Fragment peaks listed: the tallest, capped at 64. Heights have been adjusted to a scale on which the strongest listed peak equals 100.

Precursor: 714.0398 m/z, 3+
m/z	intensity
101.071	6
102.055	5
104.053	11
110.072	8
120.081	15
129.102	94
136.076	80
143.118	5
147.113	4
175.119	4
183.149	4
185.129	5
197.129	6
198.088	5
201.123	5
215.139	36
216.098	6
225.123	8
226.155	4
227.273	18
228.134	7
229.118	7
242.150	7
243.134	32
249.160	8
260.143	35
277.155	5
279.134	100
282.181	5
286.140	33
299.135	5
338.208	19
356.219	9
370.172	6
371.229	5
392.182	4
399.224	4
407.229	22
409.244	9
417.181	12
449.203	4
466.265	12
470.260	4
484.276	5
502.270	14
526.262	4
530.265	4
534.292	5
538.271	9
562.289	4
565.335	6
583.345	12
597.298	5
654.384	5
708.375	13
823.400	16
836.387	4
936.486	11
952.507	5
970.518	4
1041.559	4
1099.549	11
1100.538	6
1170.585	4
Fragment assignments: y2 279.134, y3 407.229, y4 538.271, y6 708.375, y7 823.400, y8 936.486, y9 1099.549, y10 1170.585, b2 243.134, b3 356.219, b5 484.276, b6 583.345, b7 654.384, b10 970.518, b11 1041.559, b2-H2O 225.123, b3-H2O 338.208, b4-H2O 409.244, b5-H2O 466.265, b6-H2O 565.335, b10-H2O 952.507, a1 102.055, a2 215.139, LA internal 185.129, TN-H2O internal 198.088, LD-CO internal 201.123, TN internal 216.098, KP internal 226.155, AGV internal 228.134, LD internal 229.118, LAG internal 242.150, YL-CO internal 249.160, MK internal 260.143, YL internal 277.155, LDG internal 286.140, YLD internal 392.182, LDGL internal 399.224, DGLM internal 417.181, YLDG internal 449.203, imm. M 104.053, imm. Y 136.076
Sequence: ELLAGVATNTAYLDGLMKPY
ID confidence: confident
Next best: n/a
Chemical formula: C97H154N22O30S | Precursor error: +2.5 ppm | Cleavages seen: 13 of 19 | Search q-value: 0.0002 | Observed mass: 2139.098 Da

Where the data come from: Protease: trypsin. Fragmentation = HCD.